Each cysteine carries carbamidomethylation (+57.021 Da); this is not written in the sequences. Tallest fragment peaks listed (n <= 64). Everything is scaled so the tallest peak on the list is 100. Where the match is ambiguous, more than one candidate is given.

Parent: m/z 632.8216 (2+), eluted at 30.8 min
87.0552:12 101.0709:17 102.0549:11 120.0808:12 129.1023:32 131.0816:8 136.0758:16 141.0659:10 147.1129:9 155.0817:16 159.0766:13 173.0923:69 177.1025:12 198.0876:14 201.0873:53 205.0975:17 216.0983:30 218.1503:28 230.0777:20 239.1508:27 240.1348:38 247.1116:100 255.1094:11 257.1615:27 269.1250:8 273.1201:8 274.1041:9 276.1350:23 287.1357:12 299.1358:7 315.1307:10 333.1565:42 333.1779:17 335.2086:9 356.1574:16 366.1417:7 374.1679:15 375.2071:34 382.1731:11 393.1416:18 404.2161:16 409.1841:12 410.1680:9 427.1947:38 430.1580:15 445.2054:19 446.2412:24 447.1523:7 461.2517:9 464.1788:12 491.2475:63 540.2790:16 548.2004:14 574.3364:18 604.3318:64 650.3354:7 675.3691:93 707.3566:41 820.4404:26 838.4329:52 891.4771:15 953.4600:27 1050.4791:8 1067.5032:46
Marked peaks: 247.1116 y2 +PM; 375.2071 y3 +K; 650.3354 y5 +FQ; 707.3566 y6 +G; 820.4404 y7 +I; 891.4771 y8 +A; 446.2412 y8^2+; 159.0766 b2 +GT; 273.1201 b3 +N; 374.1679 b4 +T; 445.2054 b5 +A; 141.0659 b2-H2O; 255.1094 b3-H2O; 356.1574 b4-H2O; 427.1947 b5-H2O; 540.2790 b6-H2O; 131.0816 a2; 269.1250 internal NTA-H2O; 287.1357 internal NTA; 333.1565 internal GFQ; 461.2517 internal GFQK; 87.0552 imm N; 101.0709 imm Q; 120.0808 imm F
Plausible peptides:
1. GTNTAIGFQKPM (99%)
PTMs: none | Elemental formula: C55H89N15O17S | Calculated mass: 1263.6282 Da | Explained intensity: 34% | Bonds covered: 8 of 11 | Specificity: one end was not made by the enzyme

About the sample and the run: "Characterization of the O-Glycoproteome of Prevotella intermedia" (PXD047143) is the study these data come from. The specimen is from Prevotella intermedia ATCC 25611 = DSM 20706. Sample details: strain: ATCC 25611. Peptides were produced with trypsin as the protease. Data acquired on Orbitrap Fusion Lumos.